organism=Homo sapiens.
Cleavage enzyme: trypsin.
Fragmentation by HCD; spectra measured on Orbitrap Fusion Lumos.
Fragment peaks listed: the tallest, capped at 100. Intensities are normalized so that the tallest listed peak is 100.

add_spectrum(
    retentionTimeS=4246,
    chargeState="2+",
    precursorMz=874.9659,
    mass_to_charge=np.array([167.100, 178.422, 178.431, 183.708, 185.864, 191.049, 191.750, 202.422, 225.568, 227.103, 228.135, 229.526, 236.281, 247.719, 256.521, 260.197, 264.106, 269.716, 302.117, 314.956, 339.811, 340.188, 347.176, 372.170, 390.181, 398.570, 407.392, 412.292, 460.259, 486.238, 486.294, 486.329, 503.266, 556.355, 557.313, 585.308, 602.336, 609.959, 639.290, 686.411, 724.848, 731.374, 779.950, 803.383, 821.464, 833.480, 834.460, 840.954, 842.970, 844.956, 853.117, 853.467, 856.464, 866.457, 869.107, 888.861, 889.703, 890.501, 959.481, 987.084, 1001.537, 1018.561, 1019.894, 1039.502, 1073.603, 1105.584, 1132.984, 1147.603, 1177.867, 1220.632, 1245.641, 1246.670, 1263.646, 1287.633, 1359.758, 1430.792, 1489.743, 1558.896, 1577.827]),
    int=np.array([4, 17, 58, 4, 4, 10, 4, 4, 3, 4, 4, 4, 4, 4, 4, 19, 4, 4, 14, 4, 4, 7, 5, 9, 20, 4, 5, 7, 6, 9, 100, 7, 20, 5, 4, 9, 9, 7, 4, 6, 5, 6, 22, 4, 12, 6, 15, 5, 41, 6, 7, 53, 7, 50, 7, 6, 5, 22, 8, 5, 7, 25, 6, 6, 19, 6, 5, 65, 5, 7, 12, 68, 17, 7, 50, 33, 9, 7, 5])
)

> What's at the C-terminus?
Lysine [K].

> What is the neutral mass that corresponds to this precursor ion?
(m/z − 1.00728) × 2 = 1747.917 Da.

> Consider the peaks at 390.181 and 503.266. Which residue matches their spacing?
The gap is 113.085, which matches leucine or isoleucine (L/I), residue mass 113.084.

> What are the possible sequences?
  [Carbamyl]-M[Oxidation]KALVEQGFTVPEIK | strong, 90%

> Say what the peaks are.
y2 at 260.20, y4 at 486.29, y6 at 686.41, y7 at 833.48, y8 at 890.50, y9 at 1018.56, y10 at 1147.60, y11 at 1246.67, y12 at 1359.76, y13 at 1430.79, y14 at 1558.90, y14^2 at 779.95, b1 at 191.05, b3 at 390.18, b4 at 503.27, b5 at 602.34, b6 at 731.37, b11 at 1263.65, b13 at 1489.74, y9-NH3 at 1001.54, b2-NH3 at 302.12, b3-H2O at 372.17, b4-NH3 at 486.24, b5-NH3 at 585.31, b11-H2O at 1245.64, precursor-CH4SO^2 at 842.97, precursor-NH3^2 at 866.46, int PE at 227.10, int PEI at 340.19, int KALV at 412.29

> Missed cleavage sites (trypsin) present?
Count: 1. Location: after K2.

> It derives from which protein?
Apolipoprotein B-100 (APOB, P04114), residues 2577 to 2591.

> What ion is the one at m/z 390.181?
The annotation at m/z 390.181 is b3, which stands for the first 3 residues (MKA), charge 1+.